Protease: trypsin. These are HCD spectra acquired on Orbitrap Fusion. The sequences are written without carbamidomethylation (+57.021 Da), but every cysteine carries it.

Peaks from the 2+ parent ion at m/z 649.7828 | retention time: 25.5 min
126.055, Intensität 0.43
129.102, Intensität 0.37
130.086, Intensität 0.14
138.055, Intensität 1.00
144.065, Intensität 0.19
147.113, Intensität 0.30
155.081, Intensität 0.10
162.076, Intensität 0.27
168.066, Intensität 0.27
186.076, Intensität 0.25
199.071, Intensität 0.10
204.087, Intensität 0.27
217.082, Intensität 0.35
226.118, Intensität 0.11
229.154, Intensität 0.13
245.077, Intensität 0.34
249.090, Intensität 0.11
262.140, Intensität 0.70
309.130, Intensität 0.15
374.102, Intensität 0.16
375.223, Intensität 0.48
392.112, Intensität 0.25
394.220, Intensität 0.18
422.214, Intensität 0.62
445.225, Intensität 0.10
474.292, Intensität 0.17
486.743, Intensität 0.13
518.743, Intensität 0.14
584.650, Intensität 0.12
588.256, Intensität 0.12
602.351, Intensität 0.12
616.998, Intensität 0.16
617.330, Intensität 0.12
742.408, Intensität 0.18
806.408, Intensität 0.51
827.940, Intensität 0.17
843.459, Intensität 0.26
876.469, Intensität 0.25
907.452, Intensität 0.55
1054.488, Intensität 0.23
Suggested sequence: DEM(ox)TGM(ox)QVIDK
Assignment confidence: high
Next best: none close
Modified residues: oxidation on M3 and oxidation on M6 | Matched intensity: 52% | Bonds covered: 8 of 10 | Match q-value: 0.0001 | Residues whose order the peaks leave open: D1-E2, G5-M6
Fragment matches:
147.113	y1+
262.140	y2+
375.223	y3+
474.292	y4+
602.351	y5+
806.408	y7+
907.452	y8+
1054.488	y9+
245.077	b2+
392.112	b3+
129.102	y1-H2O+
130.086	y1-NH3+
742.408	y7-CH4SO+
843.459	y8-CH4SO+
445.225	y8-H2O++
518.743	y9-H2O++
374.102	b3-H2O+
217.082	a2+
249.090	internal M(ox)T